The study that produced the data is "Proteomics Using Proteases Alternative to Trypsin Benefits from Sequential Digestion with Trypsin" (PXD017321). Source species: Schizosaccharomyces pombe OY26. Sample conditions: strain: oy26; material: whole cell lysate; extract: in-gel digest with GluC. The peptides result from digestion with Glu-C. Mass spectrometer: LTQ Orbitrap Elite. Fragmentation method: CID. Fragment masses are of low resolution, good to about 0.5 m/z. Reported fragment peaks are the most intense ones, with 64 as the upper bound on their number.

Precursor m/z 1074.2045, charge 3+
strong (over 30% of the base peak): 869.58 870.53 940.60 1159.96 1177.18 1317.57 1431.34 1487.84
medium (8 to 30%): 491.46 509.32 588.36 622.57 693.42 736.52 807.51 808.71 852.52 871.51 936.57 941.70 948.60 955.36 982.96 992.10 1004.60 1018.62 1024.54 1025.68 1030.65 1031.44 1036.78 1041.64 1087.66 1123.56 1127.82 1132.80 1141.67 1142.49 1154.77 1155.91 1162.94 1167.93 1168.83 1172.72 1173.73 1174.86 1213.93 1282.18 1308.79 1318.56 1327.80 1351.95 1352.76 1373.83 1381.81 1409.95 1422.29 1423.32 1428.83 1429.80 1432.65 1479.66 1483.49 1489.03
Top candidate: EKFNPSEKVISNASC(+57.02)TTNC(+57.02)LAPLAKVIND
Assignment confidence: good, 90%
Modifications: carbamidomethylation on C15 and carbamidomethylation on C19
Formula: C137H226N38O47S2
Calculated mass: 3219.5904 Da
Mass error: +0.4 ppm
Share of listed intensity explained: 36%
Bond coverage: 10 of 28
Residues whose order the peaks leave open: E1-N4, P5-I10, S11-N12, A13-T16, C19-L20, P22-A24, K25-I27, N28-D29
Labelled peaks: 588.36 = y(5), 852.52 = y(8)-NH3, 869.58 = y(8), 870.53 = y(8) M+1, 940.60 = y(9), 941.70 = y(9) M+1, 992.10 = b(27)(3+), 1004.60 = b(18)(2+), 1041.64 = b(9)-H2O, 1154.77 = b(10)-H2O, 1172.72 = b(10), 1173.73 = b(10) M+1, 1317.57 = b(24)(2+), 1327.80 = y(12), 1351.95 = y(25)(2+), 1373.83 = b(12), 1428.83 = y(13)